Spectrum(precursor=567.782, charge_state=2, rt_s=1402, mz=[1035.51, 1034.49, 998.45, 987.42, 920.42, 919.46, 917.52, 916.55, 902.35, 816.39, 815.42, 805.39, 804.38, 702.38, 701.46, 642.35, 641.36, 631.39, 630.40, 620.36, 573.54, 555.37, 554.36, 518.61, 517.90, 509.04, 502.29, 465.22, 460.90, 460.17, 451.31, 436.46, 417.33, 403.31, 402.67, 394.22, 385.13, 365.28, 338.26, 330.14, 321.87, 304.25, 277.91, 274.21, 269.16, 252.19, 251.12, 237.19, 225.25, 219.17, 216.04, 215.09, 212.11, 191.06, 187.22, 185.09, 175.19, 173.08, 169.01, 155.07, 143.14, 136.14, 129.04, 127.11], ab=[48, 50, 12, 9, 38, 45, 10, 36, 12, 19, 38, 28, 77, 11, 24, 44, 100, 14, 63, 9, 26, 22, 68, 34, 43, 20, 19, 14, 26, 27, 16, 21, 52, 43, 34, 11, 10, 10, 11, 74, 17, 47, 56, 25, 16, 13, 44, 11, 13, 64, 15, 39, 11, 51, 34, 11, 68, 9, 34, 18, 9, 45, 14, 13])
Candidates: {"M(ox)ATNAGAVEVR": "99%"}
Chemical formula: C45H79N15O17S | Intensity explained: 25% | Cleavages seen: 8 of 10 | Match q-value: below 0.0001 | Source protein: Methyltransferase, UbiE/COQ5 family protein (MSMEG_1049, A0QRA8) | Residues: 246-256 | Protein's organism: Mycolicibacterium smegmatis | Observed mass: 1133.549 Da
Ion assignments: {"y1+": 175.19, "a2+": 191.06, "b2+": 219.17, "y2+": 274.21, "y3+": 403.31, "y4+": 502.29, "y6+": 630.40, "y6+ isotope": 631.39, "y7+": 701.46, "y7+ isotope": 702.38, "y8+": 815.42, "y8+ isotope": 816.39, "y9+": 916.55, "y9+ isotope": 917.52}

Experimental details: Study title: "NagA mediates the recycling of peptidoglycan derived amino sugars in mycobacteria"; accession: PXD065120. The origin of the sample is Mycolicibacterium smegmatis. Sample conditions: material: whole cells; medium: Middlebrook 7H9; time: mid-exponential phase (OD600 0.8); genotype: nagA deletion mutant. The peptides result from digestion with trypsin. Acquisition instrument: Orbitrap Fusion. Expect fragment mass errors of up to 0.5 m/z.